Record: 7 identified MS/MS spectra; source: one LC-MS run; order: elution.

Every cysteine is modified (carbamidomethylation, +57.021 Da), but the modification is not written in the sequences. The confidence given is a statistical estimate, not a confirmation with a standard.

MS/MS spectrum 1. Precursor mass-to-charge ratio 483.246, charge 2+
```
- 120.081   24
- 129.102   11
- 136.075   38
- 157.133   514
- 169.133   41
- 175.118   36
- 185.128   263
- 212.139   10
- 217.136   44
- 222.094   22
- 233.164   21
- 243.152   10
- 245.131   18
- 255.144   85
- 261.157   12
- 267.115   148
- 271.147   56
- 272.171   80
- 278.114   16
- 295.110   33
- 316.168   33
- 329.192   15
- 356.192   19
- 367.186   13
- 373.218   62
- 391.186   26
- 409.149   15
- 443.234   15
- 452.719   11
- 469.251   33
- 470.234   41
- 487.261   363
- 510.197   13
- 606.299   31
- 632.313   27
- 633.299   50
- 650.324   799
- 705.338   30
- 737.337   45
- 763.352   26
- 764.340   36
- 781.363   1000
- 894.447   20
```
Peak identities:
- y6, 781.36
- y5, 650.32
- a2, 157.13
- y4, 487.26
- b2, 185.13
- internal MY-CO, 267.12
- y2-NH3, 255.14
- y2, 272.17
- y3, 373.22
- y5-NH3, 633.30
- internal LM-CO, 217.14
- y4-NH3, 470.23
- immonium Y, 136.08
- y6-NH3, 764.34
- y1, 175.12
- y4-H2O, 469.25
- b3, 316.17
- internal MY, 295.11
- y5-H2O, 632.31
- y6++, 391.19
- y6-H2O, 763.35
- y7, 894.45
- y3-NH3, 356.19
- internal LM, 245.13
- internal YN, 278.11
- internal MYN, 409.15
- internal MYNT, 510.20
Shortlist:
  ALMYNTPR [99%]

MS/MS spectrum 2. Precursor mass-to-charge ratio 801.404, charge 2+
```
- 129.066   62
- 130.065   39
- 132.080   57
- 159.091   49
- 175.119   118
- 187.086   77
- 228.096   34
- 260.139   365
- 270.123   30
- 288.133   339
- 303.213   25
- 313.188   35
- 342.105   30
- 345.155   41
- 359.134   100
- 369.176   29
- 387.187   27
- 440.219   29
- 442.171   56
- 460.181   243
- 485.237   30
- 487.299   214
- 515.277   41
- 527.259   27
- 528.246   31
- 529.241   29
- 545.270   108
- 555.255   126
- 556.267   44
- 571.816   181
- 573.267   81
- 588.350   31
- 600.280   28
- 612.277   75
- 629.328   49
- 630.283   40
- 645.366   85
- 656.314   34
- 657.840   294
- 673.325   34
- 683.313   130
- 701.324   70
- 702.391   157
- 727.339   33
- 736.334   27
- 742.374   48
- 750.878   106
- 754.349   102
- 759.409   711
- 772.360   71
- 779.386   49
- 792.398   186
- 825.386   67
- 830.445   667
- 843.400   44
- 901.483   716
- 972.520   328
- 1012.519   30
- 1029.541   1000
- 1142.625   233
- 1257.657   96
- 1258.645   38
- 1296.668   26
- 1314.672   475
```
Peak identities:
- y13, 1029.54
- y11, 901.48
- y9, 759.41
- y10, 830.45
- y16, 1314.67
- a2, 260.14
- b2, 288.13
- y12, 972.52
- y16++, 657.84
- b4, 460.18
- y14, 1142.63
- y5, 487.30
- prec-H2O++, 792.40
- y14++, 571.82
- y8, 702.39
- b7-H2O, 683.31
- b5-H2O, 555.26
- y17++, 750.88
- b8-H2O, 754.35
- internal WGD, 359.13
- y15, 1257.66
- y7, 645.37
- b5, 573.27
- b6-H2O, 612.28
- b8, 772.36
- b7, 701.32
- b9-H2O, 825.39
- internal GA, 129.07
- b4-H2O, 442.17
- immonium W, 159.09
- y15++, 629.33
- y9-NH3, 742.37
- b9, 843.40
- y13++, 515.28
- b3, 345.16
- b6, 630.28
- internal PSK, 313.19
- y6, 588.35
- b2-H2O, 270.12
- y13-NH3, 1012.52
- y16-H2O, 1296.67
Shortlist:
  TWGDLGAAAGGGTPSKGV [90%]

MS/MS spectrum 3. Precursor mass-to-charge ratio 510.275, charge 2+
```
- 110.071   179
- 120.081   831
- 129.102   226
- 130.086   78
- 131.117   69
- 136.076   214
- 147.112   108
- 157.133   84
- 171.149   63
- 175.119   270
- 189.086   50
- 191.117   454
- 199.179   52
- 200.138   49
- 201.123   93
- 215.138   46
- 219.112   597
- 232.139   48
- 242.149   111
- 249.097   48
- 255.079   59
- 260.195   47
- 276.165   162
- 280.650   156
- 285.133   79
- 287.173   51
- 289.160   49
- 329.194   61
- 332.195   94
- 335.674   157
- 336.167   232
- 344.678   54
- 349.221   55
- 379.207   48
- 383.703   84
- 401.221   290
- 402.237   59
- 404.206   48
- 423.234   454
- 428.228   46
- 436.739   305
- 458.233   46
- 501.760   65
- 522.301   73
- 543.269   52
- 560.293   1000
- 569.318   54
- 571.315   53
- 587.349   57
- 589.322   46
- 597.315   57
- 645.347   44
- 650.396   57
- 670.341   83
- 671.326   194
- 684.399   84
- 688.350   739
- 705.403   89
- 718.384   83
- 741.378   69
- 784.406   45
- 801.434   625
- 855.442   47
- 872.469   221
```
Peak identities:
- y4, 560.29
- immonium F, 120.08
- y5, 688.35
- y6, 801.43
- b2, 219.11
- y3, 423.23
- a2, 191.12
- y7++, 436.74
- y6++, 401.22
- y1, 175.12
- y5-NH3++, 336.17
- y7, 872.47
- y5-NH3, 671.33
- immonium H, 110.07
- y2, 276.17
- y5-H2O++, 335.67
- y4++, 280.65
- internal LQ, 242.15
- b3, 332.20
- y5-H2O, 670.34
- internal HF, 285.13
- prec-NH3++, 501.76
- b5, 597.32
- y5++, 344.68
- a5, 569.32
- y4-NH3, 543.27
- internal LQH, 379.21
- y7-NH3, 855.44
- y7-NH3++, 428.23
- y6-NH3, 784.41
Shortlist:
  FALQHFTR [99%]

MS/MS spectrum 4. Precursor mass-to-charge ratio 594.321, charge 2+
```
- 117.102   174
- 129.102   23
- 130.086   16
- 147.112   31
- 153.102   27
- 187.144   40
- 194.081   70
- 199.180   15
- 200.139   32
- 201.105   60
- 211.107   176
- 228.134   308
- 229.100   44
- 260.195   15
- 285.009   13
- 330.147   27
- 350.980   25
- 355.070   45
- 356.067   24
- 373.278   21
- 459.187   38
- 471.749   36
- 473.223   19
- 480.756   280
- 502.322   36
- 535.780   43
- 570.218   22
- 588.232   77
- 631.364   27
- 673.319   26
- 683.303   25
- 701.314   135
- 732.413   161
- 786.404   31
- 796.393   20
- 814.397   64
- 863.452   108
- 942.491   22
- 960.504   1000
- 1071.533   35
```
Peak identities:
- y8, 960.50
- b2, 228.13
- y8++, 480.76
- b2-NH3, 211.11
- y6, 732.41
- internal PMTEEL, 701.31
- y7, 863.45
- internal PMTEE, 588.23
- internal PM-CO, 201.11
- internal PM, 229.10
- y9-H2O++, 535.78
- internal PMTE, 459.19
- y8-H2O++, 471.75
- y4, 502.32
- y9-NH3, 1071.53
- a2, 200.14
- y1, 147.11
- internal PMT, 330.15
- y5, 631.36
- y1-H2O, 129.10
- y8-H2O, 942.49
- y3, 373.28
- internal TEEL, 473.22
- y1-NH3, 130.09
- y2, 260.20
Shortlist:
  VQPMTEELLK [99%]

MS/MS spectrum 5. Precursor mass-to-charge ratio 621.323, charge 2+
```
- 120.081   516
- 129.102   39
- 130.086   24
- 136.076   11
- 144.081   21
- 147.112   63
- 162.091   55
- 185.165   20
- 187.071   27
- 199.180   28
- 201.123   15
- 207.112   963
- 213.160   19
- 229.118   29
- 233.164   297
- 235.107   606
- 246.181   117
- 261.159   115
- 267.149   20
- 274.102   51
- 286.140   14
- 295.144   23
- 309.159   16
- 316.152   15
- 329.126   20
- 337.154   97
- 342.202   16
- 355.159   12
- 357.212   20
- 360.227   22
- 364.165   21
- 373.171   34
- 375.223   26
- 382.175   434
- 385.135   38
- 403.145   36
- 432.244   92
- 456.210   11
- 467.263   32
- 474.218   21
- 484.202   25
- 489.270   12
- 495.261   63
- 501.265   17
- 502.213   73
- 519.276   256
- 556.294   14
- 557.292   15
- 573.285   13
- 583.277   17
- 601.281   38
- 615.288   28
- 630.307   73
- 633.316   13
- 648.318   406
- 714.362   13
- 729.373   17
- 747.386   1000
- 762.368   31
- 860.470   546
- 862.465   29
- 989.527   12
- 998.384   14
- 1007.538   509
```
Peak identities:
- y7, 747.39
- a2, 207.11
- b2, 235.11
- y8, 860.47
- immonium F, 120.08
- y9, 1007.54
- b3, 382.18
- y6, 648.32
- internal FI-CO, 233.16
- y5, 519.28
- y2, 246.18
- internal FI, 261.16
- y4, 432.24
- y6-H2O, 630.31
- b4, 495.26
- y1, 147.11
- internal ESG, 274.10
- y1-H2O, 129.10
- internal ESGE, 403.15
- internal VESG, 373.17
- a4, 467.26
- internal VE, 229.12
- internal GE, 187.07
- y3, 375.22
- y1-NH3, 130.09
- internal FF, 295.14
- internal FIV, 360.23
- b3-H2O, 364.17
- y3-H2O, 357.21
- internal IV-CO, 185.17
- internal FF-CO, 267.15
- internal IV, 213.16
- y5-H2O, 501.27
- y7-H2O, 729.37
- internal IVE, 342.20
- y6-NH3++, 316.15
- internal VE-CO, 201.12
- internal GEV, 286.14
- y9-H2O, 989.53
- internal FIVE, 489.27
Shortlist:
  SFFIVESGEVK [99%]

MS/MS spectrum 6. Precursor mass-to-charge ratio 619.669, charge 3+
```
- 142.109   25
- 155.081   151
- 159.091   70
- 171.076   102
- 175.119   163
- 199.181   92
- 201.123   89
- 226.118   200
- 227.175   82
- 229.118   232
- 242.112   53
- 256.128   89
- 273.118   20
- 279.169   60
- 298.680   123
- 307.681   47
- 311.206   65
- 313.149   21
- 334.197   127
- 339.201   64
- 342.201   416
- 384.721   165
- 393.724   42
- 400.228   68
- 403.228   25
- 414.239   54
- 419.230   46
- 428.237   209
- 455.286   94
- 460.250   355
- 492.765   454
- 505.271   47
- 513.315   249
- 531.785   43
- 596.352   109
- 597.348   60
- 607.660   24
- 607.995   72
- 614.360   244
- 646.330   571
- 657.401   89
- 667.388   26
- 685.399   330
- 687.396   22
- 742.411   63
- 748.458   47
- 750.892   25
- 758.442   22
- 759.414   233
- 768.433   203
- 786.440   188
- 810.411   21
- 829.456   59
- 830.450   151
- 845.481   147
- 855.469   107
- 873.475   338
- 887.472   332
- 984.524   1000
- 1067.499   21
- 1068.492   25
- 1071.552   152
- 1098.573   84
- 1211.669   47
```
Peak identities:
- y9, 984.52
- y5, 646.33
- y9++, 492.77
- y4, 460.25
- b9, 873.48
- y8, 887.47
- b7, 685.40
- b5, 513.32
- b6, 614.36
- y6, 759.41
- internal LD, 229.12
- b9-H2O++, 428.24
- b8-H2O, 768.43
- internal PGA, 226.12
- b8, 786.44
- b8-H2O++, 384.72
- y1, 175.12
- y10, 1071.55
- y7, 830.45
- internal PG, 155.08
- a9, 845.48
- b7-H2O++, 334.20
- b6-H2O++, 298.68
- b6-H2O, 596.35
- b9-H2O, 855.47
- a7, 657.40
- internal LD-CO, 201.12
- immonium W, 159.09
- b4, 400.23
- internal PGAL, 339.20
- internal SPG, 242.11
- b11-H2O++, 505.27
- b13, 1211.67
- b6++, 307.68
- b8++, 393.72
- b7-H2O, 667.39
- y3, 403.23
- internal SPGA, 313.15
- y2-NH3, 273.12
Shortlist:
  RAATITATSPGALWGLDR [99%]

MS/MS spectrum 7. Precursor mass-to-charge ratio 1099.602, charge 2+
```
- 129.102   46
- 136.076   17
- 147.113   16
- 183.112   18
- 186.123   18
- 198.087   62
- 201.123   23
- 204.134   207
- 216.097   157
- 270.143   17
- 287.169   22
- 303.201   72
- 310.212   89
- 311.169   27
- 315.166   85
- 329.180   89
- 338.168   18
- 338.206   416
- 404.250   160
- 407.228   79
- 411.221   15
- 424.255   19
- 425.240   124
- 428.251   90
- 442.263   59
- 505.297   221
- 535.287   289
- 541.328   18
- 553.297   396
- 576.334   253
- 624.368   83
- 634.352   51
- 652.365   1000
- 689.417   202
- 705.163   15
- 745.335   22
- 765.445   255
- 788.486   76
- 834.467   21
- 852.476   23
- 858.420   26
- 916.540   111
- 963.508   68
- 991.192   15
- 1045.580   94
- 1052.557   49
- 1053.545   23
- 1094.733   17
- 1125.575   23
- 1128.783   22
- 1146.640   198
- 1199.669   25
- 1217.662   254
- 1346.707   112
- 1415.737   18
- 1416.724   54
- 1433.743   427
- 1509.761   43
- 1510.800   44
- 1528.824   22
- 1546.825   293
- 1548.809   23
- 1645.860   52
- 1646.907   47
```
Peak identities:
- b6, 652.37
- y14, 1433.74
- b3, 338.21
- b5, 553.30
- y15, 1546.83
- b5-H2O, 535.29
- b7, 765.45
- y12, 1217.66
- y6, 576.33
- y5, 505.30
- y2, 204.13
- y7, 689.42
- y11, 1146.64
- y4, 404.25
- internal SQ, 216.10
- b4, 425.24
- y13, 1346.71
- y9, 916.54
- y10, 1045.58
- internal ISQV, 428.25
- internal ISQ, 329.18
- a3, 310.21
- internal SQV, 315.17
- a6, 624.37
- b4-H2O, 407.23
- y8, 788.49
- y3, 303.20
- b9-H2O, 963.51
- internal SQ-H2O, 198.09
- internal IISQ, 442.26
- y14-NH3, 1416.72
- b6-H2O, 634.35
- b10, 1052.56
- y1-H2O, 129.10
- b14, 1509.76
- internal ISQ-H2O, 311.17
- y12-H2O, 1199.67
- b8, 852.48
- internal IS, 201.12
- y15-H2O, 1528.82
- b8-H2O, 834.47
- y2-H2O, 186.12
- internal IS-H2O, 183.11
- y14-H2O, 1415.74
- y1, 147.11
Shortlist:
  (-17.03)-QIISQVISEATEQVLATTVGK [99%]

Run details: Taxonomy: Homo sapiens. These are HCD spectra.